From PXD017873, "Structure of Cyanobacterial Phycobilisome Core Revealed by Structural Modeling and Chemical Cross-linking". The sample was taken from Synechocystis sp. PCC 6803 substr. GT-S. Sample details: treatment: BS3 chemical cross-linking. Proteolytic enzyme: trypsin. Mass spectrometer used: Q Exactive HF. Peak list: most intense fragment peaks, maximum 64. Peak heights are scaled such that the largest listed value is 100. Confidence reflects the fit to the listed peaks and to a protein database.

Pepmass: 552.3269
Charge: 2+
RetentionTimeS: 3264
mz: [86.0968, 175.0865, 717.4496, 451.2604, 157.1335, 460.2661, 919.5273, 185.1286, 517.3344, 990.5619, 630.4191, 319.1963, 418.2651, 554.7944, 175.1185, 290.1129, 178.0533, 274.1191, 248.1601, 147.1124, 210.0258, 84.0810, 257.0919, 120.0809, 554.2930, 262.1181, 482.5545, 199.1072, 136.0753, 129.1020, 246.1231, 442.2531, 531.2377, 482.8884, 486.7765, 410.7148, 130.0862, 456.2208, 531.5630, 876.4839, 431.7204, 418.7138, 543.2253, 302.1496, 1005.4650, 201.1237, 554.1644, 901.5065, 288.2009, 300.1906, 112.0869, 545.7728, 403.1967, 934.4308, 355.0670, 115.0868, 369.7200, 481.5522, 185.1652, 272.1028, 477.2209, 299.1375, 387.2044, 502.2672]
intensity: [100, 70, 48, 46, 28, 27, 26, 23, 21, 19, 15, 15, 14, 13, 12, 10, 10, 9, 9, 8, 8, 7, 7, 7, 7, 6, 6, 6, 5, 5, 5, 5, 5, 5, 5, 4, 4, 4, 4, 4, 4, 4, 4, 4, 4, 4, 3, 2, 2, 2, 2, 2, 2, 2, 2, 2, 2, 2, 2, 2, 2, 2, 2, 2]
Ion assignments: 84.0810 imm(K-NH3), 86.0968 imm(L/I), 129.1020 y1-H2O, 130.0862 y1-NH3, 147.1124 y1, 157.1335 a2, 185.1286 b2, 201.1237 int SI, 246.1231 int AW[+15.9949]-CO, 248.1601 y2, 262.1181 int W[+15.9949]S-CO, 272.1028 int W[+15.9949]S-H2O, 274.1191 int AW[+15.9949], 290.1129 int W[+15.9949]S, 300.1906 int SIV, 319.1963 y3, 387.2044 b3, 403.1967 int W[+15.9949]SI, 418.2651 y4, 451.2604 y8-H2O(2+), 456.2208 b4-H2O, 460.2661 y8(2+), 486.7765 y9-H2O(2+), 502.2672 int W[+15.9949]SIV, 517.3344 y5, 630.4191 y6, 717.4496 y7, 901.5065 y8-H2O, 919.5273 y8, 990.5619 y9
Candidate sequences:
* IAW[+15.9949]SIVVATK (prob. 90%)
Theoretical neutral mass: 1102.6386 Da
Mass error: +0.5 ppm
Share of listed intensity explained: 68%
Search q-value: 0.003
Neutral mass: 1102.639 Da
Residues whose order the peaks leave open: none